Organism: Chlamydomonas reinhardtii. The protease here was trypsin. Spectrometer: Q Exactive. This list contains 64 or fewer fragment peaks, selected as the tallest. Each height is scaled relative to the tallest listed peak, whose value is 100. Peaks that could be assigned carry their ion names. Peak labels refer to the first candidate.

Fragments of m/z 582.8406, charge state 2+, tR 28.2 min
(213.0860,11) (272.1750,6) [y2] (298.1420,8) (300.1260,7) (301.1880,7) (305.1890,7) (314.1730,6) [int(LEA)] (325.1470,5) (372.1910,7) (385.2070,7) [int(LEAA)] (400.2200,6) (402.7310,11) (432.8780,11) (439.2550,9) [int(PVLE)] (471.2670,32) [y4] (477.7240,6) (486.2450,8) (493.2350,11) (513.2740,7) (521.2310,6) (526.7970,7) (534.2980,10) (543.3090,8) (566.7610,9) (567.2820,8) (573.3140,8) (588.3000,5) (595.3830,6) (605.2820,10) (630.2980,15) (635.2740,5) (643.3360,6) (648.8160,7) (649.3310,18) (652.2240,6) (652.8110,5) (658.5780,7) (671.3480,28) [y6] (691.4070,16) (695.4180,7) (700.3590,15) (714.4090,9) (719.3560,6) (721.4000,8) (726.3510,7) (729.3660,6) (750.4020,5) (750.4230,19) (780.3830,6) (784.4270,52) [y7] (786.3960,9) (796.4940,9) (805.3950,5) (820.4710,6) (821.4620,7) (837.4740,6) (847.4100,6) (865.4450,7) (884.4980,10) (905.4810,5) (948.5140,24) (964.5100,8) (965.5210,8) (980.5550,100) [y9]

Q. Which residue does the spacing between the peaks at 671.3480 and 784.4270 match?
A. Measured gap 113.0790 versus residue mass 113.0841: a match to leucine or isoleucine (L/I).

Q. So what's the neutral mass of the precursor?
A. Mass (neutral) 1163.667 Da, computed as (m/z − 1.00728) × 2.

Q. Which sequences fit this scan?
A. LAPVLEAAQPR
Confidence in the match: very strong, 99%
Alternative assignments: none

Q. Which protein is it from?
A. SCP2 domain-containing protein (CHLRE_14g633550v5, A8IUL9), residues 117 to 127.

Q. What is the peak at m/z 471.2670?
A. It is y4 at m/z 471.2670: the last 4 residues (AQPR), charge 1+.

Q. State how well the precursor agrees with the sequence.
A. Calculated m/z: 582.8404; error: +0.3 ppm.